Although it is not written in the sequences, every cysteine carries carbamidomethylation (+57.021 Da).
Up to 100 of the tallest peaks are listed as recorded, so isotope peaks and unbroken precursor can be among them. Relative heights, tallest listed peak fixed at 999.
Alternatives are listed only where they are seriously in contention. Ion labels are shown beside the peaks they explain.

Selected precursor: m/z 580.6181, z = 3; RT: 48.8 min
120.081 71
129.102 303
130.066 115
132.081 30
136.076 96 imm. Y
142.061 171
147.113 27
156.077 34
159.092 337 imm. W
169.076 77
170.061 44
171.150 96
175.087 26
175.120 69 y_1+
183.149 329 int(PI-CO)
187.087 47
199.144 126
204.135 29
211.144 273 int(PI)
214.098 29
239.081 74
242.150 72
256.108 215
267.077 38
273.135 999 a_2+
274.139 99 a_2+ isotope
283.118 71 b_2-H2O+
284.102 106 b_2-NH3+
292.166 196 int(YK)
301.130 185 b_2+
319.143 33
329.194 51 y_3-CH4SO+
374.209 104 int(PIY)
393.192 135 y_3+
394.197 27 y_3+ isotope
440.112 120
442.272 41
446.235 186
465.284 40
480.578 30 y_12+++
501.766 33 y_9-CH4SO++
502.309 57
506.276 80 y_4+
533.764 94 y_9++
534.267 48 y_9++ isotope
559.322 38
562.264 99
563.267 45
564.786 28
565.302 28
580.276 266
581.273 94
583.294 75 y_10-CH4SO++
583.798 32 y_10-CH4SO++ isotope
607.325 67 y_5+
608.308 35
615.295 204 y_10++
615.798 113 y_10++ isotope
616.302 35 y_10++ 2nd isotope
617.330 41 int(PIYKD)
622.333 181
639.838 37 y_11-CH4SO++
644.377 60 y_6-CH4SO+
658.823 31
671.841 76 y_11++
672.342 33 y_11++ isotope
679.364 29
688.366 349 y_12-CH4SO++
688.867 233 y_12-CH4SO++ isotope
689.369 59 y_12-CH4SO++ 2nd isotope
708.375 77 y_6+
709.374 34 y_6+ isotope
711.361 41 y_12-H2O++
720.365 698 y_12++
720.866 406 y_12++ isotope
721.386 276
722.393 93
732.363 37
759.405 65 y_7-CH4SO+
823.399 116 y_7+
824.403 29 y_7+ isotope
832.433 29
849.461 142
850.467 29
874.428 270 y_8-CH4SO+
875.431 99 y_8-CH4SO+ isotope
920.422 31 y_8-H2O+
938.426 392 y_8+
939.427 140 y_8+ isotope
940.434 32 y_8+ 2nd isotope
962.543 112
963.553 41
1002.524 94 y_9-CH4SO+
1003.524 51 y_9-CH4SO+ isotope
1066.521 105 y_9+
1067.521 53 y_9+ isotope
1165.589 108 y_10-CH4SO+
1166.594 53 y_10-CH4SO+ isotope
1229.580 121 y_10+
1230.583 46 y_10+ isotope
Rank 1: NWPIYKDDTTIAM[+15.9949]R - 99%
Modifications: oxidation on M13
Theoretical neutral mass: 1738.8349 Da
Cleavages seen: 11 of 13
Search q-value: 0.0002

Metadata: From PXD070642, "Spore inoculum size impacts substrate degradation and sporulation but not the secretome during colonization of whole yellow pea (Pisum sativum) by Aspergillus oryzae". The study covers Lathyrus oleraceus and Aspergillus oryzae RIB40. Experimental condition: material: aqueous extract of colonized pea; time: 7 days; medium: whole yellow pea (solid-state fermentation). Protein digestion was performed with trypsin. Mass spectrometer: Orbitrap Exploris 480.